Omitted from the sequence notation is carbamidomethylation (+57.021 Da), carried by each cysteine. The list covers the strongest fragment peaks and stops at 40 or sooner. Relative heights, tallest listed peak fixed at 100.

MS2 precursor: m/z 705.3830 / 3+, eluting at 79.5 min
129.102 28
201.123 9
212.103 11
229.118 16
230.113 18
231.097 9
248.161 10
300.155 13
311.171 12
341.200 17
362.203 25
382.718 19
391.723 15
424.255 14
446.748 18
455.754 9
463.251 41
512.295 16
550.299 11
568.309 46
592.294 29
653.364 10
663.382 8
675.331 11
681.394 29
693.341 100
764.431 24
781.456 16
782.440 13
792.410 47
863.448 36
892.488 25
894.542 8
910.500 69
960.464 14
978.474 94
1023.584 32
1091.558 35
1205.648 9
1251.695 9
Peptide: [+42.0106]-SKPNVLTQILDAVTETNTK
Confidence: 99%
PTMs: acetylation on the N-terminus | Monoisotopic mass: 2113.1267 Da | Precursor error: +0.2 ppm | Cleavages seen: 13 of 18 | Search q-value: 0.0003
Fragment matches:
129.102 28 y1-H2O
201.123 9 internal-VT
212.103 11 internal-PN
229.118 16 internal-LD
230.113 18 internal-TQ
231.097 9 internal-TE
248.161 10 y2
300.155 13 internal-LDA
311.171 12 internal-PNV
341.200 17 b6^2
362.203 25 y3
382.718 19 b7-H2O^2
391.723 15 b7^2
424.255 14 internal-PNVL
446.748 18 b8-H2O^2
455.754 9 b8^2
463.251 41 y4
512.295 16 b9^2
550.299 11 b5-H2O
568.309 46 b5
592.294 29 y5
653.364 10 internal-PNVLTQ
663.382 8 b6-H2O
675.331 11 y6-H2O
681.394 29 b6
693.341 100 y6
764.431 24 b7-H2O
781.456 16 unassigned
782.440 13 b7
792.410 47 y7
863.448 36 y8
892.488 25 b8-H2O
894.542 8 unassigned
910.500 69 b8
960.464 14 y9-H2O
978.474 94 y9
1023.584 32 b9
1091.558 35 y10
1205.648 9 unassigned
1251.695 9 b11

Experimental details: Digest: trypsin. Mass spectrometer used: Q Exactive.